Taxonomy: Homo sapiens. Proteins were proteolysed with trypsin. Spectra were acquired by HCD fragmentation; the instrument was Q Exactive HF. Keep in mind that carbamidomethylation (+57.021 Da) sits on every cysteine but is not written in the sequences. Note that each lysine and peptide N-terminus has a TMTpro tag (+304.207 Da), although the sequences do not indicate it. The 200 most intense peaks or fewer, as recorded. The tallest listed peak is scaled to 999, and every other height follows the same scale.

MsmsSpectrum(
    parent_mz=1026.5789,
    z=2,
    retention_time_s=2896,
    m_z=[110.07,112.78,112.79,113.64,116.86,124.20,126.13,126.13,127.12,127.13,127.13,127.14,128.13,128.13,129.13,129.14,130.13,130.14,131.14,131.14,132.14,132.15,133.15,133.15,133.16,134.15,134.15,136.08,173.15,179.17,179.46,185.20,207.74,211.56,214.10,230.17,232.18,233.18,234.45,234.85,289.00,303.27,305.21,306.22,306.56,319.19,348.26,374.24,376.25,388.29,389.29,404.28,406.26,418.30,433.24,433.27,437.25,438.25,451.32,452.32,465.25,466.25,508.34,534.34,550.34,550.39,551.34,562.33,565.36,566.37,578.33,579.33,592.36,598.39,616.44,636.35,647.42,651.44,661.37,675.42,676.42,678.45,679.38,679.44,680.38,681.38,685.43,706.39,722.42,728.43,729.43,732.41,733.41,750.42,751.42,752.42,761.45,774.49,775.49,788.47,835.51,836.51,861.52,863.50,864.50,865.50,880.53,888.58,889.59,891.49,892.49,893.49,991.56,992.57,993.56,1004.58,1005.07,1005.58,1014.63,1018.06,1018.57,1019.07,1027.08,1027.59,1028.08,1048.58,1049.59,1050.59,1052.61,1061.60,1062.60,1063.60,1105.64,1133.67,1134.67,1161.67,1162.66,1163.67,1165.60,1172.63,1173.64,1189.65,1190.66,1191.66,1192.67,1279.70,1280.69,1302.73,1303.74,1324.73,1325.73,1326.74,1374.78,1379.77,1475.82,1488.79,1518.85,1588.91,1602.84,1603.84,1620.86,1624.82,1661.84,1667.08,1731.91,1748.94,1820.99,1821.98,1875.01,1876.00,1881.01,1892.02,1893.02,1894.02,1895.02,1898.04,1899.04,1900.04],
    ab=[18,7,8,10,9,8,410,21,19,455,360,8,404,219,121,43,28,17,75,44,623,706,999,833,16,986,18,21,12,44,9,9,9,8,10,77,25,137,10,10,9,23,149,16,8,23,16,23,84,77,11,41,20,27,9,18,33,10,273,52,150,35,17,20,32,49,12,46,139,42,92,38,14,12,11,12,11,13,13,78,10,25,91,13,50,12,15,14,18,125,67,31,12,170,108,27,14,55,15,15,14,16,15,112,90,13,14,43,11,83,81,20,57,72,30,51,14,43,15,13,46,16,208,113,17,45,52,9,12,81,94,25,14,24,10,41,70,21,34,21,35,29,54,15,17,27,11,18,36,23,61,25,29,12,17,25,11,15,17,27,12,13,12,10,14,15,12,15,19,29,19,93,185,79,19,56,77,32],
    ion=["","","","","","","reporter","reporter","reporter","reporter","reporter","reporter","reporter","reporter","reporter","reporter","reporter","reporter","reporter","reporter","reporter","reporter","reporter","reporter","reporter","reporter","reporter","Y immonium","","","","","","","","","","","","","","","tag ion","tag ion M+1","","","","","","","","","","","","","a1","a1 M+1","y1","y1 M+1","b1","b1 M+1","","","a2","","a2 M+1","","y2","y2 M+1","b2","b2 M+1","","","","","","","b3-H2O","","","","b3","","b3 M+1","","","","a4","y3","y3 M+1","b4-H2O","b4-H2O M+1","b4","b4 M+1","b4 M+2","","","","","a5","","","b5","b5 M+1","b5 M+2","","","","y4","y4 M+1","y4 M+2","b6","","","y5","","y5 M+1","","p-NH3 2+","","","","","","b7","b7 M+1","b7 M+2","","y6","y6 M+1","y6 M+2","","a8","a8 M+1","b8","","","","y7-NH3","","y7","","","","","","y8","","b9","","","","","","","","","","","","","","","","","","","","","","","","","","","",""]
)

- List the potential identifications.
  1) CLTALQGLYYNK [very high, 99%]

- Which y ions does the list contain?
  y1, y2, y3, y4, y5, y6, y7 and y8.

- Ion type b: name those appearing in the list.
  b1, b2, b3, b4, b5, b6, b7, b8 and b9.